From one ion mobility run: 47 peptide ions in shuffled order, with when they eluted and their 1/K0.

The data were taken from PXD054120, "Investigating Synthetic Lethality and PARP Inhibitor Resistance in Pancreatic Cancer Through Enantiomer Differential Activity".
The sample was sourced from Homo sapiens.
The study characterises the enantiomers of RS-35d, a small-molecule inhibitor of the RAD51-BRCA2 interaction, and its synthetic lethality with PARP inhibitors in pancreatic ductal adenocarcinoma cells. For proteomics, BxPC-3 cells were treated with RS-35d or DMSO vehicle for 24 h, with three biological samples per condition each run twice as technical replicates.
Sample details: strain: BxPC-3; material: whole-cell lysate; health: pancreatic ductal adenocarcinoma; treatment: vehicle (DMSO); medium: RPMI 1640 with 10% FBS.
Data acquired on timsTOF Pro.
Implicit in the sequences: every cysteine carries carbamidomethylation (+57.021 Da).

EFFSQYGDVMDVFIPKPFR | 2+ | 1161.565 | 56.1 min | 1.299
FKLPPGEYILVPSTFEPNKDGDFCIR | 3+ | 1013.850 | 45.4 min | 0.999
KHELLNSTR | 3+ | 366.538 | 8.9 min | 0.711
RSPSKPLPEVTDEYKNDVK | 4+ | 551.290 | 19.7 min | 0.842
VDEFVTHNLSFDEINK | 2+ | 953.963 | 35.7 min | 1.140
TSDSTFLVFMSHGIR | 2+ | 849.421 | 42.2 min | 1.120
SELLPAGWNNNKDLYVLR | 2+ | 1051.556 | 40.5 min | 1.179
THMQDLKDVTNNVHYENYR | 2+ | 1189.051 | 24.8 min | 1.211
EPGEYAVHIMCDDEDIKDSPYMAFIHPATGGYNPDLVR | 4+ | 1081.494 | 45.3 min | 1.068
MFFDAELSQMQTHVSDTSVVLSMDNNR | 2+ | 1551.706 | 48.7 min | 1.387
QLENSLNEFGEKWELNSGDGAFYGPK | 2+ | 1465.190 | 42.7 min | 1.348
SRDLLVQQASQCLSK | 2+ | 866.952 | 26.4 min | 1.047
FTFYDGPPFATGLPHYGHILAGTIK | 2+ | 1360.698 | 46.2 min | 1.320
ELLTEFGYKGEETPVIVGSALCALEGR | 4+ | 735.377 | 53.3 min | 0.962
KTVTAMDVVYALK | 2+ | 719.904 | 36.7 min | 1.011
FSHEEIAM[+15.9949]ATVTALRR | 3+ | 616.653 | 27.3 min | 0.875
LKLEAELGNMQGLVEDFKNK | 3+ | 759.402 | 42.7 min | 0.995
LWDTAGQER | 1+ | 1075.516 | 30.6 min | 1.398
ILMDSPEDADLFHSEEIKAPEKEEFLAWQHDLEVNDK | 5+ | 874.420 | 44.3 min | 1.029
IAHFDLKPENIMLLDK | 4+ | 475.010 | 39.6 min | 0.774
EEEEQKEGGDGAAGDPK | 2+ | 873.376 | 10.7 min | 1.015
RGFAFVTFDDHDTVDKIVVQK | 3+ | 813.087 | 36.9 min | 0.970
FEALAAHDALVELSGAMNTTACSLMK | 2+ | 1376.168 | 53.2 min | 1.362
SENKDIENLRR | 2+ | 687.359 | 12.8 min | 0.919
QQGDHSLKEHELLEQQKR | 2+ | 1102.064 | 13.5 min | 1.133
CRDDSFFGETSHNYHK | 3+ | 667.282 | 17.2 min | 0.911
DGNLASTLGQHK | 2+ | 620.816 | 19.0 min | 0.907
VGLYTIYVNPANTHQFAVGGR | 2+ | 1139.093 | 38.9 min | 1.262
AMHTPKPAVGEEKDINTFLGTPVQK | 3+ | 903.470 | 29.3 min | 0.961
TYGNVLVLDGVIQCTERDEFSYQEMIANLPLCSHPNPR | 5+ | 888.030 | 56.4 min | 1.062
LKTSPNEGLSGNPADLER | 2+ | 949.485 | 24.0 min | 1.092
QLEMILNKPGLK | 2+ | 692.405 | 29.4 min | 0.969
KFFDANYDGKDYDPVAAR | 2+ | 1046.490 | 29.2 min | 1.137
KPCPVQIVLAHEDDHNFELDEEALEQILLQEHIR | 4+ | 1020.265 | 49.4 min | 1.162
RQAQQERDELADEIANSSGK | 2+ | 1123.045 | 20.9 min | 1.146
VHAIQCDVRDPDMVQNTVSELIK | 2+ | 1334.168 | 38.8 min | 1.300
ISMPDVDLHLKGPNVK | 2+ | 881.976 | 33.3 min | 1.111
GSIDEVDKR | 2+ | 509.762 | 12.7 min | 0.822
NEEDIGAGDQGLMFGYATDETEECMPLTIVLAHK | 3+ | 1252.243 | 52.8 min | 1.078
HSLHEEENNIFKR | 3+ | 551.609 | 17.3 min | 0.795
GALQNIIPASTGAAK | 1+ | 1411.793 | 32.0 min | 0.972
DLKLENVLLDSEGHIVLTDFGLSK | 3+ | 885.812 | 54.4 min | 0.982
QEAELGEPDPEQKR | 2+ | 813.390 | 16.6 min | 1.017
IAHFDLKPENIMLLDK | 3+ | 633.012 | 39.6 min | 0.851
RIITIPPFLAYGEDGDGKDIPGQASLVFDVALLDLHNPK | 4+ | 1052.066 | 56.8 min | 1.218
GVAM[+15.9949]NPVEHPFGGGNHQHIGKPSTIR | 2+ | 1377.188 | 21.2 min | 1.243
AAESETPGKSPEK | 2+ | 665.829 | 10.4 min | 0.927